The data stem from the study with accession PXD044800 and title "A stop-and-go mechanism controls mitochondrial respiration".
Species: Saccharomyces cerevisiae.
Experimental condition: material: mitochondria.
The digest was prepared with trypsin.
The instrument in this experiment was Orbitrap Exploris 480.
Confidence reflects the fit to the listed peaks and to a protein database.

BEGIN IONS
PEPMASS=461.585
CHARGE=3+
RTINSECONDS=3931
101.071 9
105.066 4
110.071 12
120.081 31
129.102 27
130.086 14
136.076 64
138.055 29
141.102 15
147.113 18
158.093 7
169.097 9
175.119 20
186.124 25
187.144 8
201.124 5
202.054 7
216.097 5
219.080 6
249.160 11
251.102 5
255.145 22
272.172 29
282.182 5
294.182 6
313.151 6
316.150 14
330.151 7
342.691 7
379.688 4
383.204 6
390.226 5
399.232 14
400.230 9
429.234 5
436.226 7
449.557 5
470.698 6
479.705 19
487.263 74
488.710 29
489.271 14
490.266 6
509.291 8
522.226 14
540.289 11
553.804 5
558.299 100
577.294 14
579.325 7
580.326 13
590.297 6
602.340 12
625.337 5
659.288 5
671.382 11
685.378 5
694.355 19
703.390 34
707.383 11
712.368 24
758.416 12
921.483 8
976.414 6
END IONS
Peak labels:
558.299: y5
487.263: y4
136.076: imm. Y
272.172: y2
712.368: b5
255.145: y2-NH3
175.119: y1
694.355: b5-H2O
758.416: y7
540.289: y5-H2O
249.160: a2
671.382: y6
101.071: imm. Q
400.230: y3
921.483: y8
158.093: y1-NH3
383.204: y3-NH3
313.151: SQP internal
251.102: YS internal
553.804: y9²⁺
201.124: SI internal
216.097: SQ internal
625.337: b4
Call: YLK[+57.0215]YSIASQPR
Confidence: fairly high, 85%
Other contenders: [+57.0215]-YLKYSIASQPR - very low, 5%
PTMs: carbamidomethylation on K3; Calculated mass: 1381.7354 Da; Matched intensity: 49%; Protein match: Single-stranded DNA-binding protein RIM1, mitochondrial (RIM1, P32445); Organism: Saccharomyces cerevisiae; Neutral mass: 1381.733 Da; Order not fixed by the main ion series: Y1-L2